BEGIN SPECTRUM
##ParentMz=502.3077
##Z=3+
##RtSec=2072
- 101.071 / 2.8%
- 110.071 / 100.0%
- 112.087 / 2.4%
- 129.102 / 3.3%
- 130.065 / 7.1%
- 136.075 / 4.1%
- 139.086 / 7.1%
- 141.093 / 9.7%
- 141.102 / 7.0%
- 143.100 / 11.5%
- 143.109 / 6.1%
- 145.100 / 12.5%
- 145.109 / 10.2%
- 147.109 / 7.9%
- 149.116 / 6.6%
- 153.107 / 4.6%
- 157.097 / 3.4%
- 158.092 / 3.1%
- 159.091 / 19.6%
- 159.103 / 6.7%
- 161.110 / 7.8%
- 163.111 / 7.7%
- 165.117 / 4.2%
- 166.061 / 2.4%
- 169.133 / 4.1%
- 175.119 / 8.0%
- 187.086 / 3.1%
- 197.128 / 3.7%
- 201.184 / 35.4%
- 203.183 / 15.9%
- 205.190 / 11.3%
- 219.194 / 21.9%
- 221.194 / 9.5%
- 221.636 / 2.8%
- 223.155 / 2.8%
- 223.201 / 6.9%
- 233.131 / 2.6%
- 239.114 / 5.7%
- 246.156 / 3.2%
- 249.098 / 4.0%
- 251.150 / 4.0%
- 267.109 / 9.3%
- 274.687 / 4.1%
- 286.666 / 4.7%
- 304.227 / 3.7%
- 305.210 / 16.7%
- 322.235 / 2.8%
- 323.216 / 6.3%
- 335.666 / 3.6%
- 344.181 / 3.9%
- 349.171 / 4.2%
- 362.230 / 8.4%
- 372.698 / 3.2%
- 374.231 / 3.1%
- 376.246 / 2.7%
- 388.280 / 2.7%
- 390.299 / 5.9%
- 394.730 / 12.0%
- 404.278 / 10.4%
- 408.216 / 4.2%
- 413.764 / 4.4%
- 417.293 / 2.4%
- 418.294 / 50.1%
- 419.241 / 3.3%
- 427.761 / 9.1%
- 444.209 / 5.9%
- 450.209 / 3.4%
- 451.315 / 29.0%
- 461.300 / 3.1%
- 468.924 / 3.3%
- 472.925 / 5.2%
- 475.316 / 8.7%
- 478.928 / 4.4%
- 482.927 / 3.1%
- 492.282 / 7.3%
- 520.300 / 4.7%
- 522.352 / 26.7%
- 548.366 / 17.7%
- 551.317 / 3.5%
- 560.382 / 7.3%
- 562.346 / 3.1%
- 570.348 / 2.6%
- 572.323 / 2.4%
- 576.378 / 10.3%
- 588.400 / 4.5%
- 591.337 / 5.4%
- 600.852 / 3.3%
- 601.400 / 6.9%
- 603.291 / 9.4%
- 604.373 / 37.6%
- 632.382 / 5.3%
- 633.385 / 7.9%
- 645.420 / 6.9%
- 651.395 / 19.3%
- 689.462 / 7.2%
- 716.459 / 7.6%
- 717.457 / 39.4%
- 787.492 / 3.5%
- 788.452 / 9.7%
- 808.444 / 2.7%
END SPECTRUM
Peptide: [+304.2054]-IWLHEAK[+304.2054]
ID confidence: almost certain, 99%
PTMs: an iTRAQ 8-plex tag on the N-terminus and an iTRAQ 8-plex tag on K7; Theoretical neutral mass: 1503.9023 Da; Explained intensity: 48%; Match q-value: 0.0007; Observed mass: 1503.901 Da
Annotation:
imm. H: 110.07
imm. W: 159.09
internal LH-CO: 223.16
internal HE-CO: 239.11
internal HE-H2O: 249.10
internal LH: 251.15
internal HE: 267.11
tag ion: 305.21
a1: 390.30
y4++: 394.73
b1: 418.29
b4++: 427.76
y1: 451.32
b5++: 492.28
y2: 522.35
a2: 576.38
b2: 604.37
y3-H2O: 633.39
y3: 651.40
a3: 689.46
b3: 717.46
y4: 788.45

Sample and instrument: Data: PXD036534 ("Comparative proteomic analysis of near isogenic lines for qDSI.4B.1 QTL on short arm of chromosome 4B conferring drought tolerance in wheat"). The sample material stems from Triticum aestivum. Near-isogenic wheat lines differing at the drought tolerance QTL qDSI.4B.1 on chromosome 4BS (tolerant versus susceptible isolines) were grown under well-watered or drought stress conditions, and flag leaves were sampled 7 days after anthesis. Leaf proteomes were compared by iTRAQ 8-plex labelling to find proteins behind the tolerance, with three biological replicates. Conditions of this sample: strain: near-isogenic line pair qDSI.4B.1-8; material: flag leaf; time: 7 days after anthesis; fraction: 8. Proteolysis was carried out with trypsin. Measurements were performed with Q Exactive HF as the instrument.